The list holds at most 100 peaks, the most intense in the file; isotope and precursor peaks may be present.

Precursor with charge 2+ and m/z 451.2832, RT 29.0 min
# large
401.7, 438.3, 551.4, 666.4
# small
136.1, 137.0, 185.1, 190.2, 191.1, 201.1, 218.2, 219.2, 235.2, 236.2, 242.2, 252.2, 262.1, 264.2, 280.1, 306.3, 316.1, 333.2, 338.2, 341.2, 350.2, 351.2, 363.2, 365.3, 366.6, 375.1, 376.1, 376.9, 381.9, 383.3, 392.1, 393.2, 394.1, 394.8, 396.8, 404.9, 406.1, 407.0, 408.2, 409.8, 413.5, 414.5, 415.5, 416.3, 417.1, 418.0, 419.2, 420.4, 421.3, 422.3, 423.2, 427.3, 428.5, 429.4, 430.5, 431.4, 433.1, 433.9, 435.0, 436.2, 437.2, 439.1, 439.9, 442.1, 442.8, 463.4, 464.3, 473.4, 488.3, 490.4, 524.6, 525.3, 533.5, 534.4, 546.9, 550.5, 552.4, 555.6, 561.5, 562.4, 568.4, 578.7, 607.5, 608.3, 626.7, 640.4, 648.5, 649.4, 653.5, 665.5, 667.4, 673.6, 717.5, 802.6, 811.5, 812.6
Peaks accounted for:
236.2 b2
351.2 b3
401.7 y7++
438.3 y4
439.1 y4 isotope
442.1 p-H2O++
464.3 b4
551.4 y5
552.4 y5 isotope
666.4 y6
667.4 y6 isotope
Best hit: VK(+8)DLPGVR(+10)
Chance of being right: 0.99
Could also be: -
Chemical formula: C27[13C]12H70N6[15N]6O11
Monoisotopic mass: 900.5512 Da
Mass error: +0.8 ppm
Share of listed intensity explained: 68%
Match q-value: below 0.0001
Organism: Staphylococcus aureus
Precursor neutral mass: 900.552 Da

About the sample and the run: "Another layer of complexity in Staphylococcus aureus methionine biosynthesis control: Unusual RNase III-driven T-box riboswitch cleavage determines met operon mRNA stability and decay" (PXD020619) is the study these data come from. Species: Staphylococcus aureus subsp. aureus str. Newman. Enzyme: trypsin. Method used for fragmentation: CID. Expect fragment mass errors of up to 0.5 m/z.